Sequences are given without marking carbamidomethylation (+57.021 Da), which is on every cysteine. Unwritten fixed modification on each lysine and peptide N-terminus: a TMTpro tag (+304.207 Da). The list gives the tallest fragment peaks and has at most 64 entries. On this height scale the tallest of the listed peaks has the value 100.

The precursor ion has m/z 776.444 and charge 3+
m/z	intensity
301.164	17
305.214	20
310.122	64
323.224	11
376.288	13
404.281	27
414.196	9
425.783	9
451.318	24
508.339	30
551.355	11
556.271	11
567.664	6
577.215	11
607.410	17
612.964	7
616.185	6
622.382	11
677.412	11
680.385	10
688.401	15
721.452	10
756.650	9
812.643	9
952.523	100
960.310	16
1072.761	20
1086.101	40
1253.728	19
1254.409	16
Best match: VFAVGVRNIDSEEVGK, firm, 99%
Modifications: only the fixed ones
Molecular formula: C91[13C]14H173N23[15N]4O31
Theoretical neutral mass: 2326.3142 Da
Explained intensity: 46%
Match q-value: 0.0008
Protein match: Collagen alpha-3(VI) chain (COL6A3, P12111)
Residues: 1773-1788
Species: Homo sapiens
Neutral mass: 2326.310 Da
Order not shown by the fragments: F2-A3, G5-D10, S11-E13
Annotated peaks: tag ion 305.214, a_1 376.288, b_1 404.281, y_1 451.318, y_2 508.339, y_3 607.410, b_3 622.382, b_10++ 688.401, b_4 721.452, y_6 952.523

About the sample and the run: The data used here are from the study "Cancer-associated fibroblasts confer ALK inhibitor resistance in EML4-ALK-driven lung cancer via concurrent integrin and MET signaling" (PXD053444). The sample analysed here came from Homo sapiens. Sample conditions: run type: fraction series; extract: whole proteome (no phospho-enrichment); tmt channels: vehicle (DMSO) or ALK inhibitor (AL1), monoculture or coculture with fibroblasts, 4 replicates each; fraction: 19. The enzyme used for digestion was trypsin. Note that the instrument was Q Exactive.